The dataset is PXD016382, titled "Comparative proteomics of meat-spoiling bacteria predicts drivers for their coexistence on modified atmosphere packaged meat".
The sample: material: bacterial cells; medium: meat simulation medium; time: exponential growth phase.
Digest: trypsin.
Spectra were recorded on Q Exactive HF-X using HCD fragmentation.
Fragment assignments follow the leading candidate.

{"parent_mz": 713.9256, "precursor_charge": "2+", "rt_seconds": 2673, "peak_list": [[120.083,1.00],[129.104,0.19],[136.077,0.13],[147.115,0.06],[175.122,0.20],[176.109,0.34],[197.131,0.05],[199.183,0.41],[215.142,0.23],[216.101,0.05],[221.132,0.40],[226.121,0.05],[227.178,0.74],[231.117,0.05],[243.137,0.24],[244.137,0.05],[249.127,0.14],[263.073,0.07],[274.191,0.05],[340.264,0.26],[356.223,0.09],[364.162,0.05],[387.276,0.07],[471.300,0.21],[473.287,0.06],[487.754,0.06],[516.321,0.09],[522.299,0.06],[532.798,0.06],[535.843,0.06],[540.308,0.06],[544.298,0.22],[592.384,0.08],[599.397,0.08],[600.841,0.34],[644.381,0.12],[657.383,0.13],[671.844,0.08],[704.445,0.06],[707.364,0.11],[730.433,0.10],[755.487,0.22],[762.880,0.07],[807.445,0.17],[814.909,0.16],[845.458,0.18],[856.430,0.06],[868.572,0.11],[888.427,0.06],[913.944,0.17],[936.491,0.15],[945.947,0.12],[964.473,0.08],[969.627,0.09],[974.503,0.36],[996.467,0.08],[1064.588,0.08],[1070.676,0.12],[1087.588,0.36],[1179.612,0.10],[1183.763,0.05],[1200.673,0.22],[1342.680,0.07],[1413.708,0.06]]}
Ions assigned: 175.12 -> y1; 473.29 -> y4; 730.43 -> y6; 845.46 -> y7; 974.50 -> y8; 487.75 -> y8^2; 1087.59 -> y9; 544.30 -> y9^2; 1200.67 -> y10; 600.84 -> y10^2; 657.38 -> y11^2; 227.18 -> b2; 340.26 -> b3; 199.18 -> a2
Match: ILIIEDEKNLAR, high
Modifications: none; Calculated monoisotopic mass: 1425.8191 Da; Share of listed intensity explained: 36%; Precursor neutral mass: 1425.837 Da; Order not shown by the fragments: E7-K8, N9-A11
Likely interfering peptide: EILTTLGVKPQVK, 2+, precursor 713.45. Ions: 147.12 -> y1; 243.14 -> b2; 356.22 -> b3; 471.30 -> y4; 599.40 -> y5; 755.49 -> y7; 868.57 -> y8; 969.63 -> y9; 1070.68 -> y10; 1183.76 -> y11